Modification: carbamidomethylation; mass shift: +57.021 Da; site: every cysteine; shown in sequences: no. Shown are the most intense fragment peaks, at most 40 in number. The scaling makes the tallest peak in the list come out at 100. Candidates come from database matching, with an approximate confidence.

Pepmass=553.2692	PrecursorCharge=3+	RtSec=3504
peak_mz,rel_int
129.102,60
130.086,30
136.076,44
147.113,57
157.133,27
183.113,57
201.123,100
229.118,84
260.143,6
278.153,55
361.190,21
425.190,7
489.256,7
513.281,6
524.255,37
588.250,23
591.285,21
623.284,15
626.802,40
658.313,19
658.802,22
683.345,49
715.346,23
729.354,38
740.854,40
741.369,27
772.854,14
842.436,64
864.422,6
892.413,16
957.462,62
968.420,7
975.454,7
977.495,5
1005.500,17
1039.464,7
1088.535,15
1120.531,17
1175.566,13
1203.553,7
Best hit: LDLAGRDLTDYM[Oxidation]MK
Posterior probability: 95%
Modified residues: oxidation on M12; Monoisotopic mass: 1656.7851 Da; Cleavages seen: 8 of 13; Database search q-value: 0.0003; Measured neutral mass: 1656.786 Da; Residues whose order the peaks leave open: G5-D10
Peak labels: 147.113 -> y1; 278.153 -> y2; 425.190 -> y3; 588.250 -> y4; 623.284 -> y10 2+; 658.802 -> y11 2+; 715.346 -> y12 2+; 772.854 -> y13 2+; 229.118 -> b2; 129.102 -> y1-H2O; 130.086 -> y1-NH3; 260.143 -> y2-H2O; 361.190 -> y3-CH4SO; 524.255 -> y4-CH4SO; 591.285 -> y10-CH4SO 2+; 626.802 -> y11-CH4SO 2+; 683.345 -> y12-CH4SO 2+; 740.854 -> y13-CH4SO 2+; 201.123 -> a2; 136.076 -> Y immonium

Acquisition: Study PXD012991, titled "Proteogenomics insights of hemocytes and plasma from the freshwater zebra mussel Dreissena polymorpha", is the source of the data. Species: Dreissena polymorpha. Proteolysis was carried out with trypsin. Acquired on Q Exactive.